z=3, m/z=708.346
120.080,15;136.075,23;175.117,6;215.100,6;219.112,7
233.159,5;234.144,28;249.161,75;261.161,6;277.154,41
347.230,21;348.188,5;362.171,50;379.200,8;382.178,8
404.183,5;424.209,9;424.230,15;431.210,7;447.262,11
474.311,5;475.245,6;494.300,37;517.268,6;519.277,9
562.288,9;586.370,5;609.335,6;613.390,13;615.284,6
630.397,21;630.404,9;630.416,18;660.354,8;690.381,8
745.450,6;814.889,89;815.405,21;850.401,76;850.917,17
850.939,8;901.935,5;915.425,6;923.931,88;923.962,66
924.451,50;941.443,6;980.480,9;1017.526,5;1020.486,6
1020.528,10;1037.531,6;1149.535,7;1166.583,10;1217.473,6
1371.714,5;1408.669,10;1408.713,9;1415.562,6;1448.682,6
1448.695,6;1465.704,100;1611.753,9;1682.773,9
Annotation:
1465.704	y12
814.889	y13++
923.931	y15++
850.401	y14++
249.161	a2
924.451	b15++
277.154	b2
136.075	immonium Y
120.080	immonium F
424.230	b3
613.390	y5-NH3
1020.528	y8-NH3
1166.583	y9
1408.669	y11
519.277	y8++
980.480	y16++
1611.753	y13-NH3
630.404	y5
1682.773	y14-NH3
382.178	FAY internal
1149.535	y9-NH3
219.112	FA internal
261.161	LF internal
175.117	y1
1448.682	y12-NH3
915.425	b15-H2O++
1037.531	y8
Proposed peptides:
1) YLFAYGNQEYEDVRVTR | 99%
Mods: none | Elemental formula: C96H139N25O30 | Calculated mass: 2122.0120 Da | Backbone bonds with an ion: 11 of 16 | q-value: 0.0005 | Source protein: Glutathione S-transferase S1 (GstS1, P41043) | Location: 66-82 | Protein's organism: Drosophila melanogaster | Residues the ladder does not order: N7-Q8, Y10-D12, V13-V15

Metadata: enzyme=trypsin. Instrument: Q Exactive HF.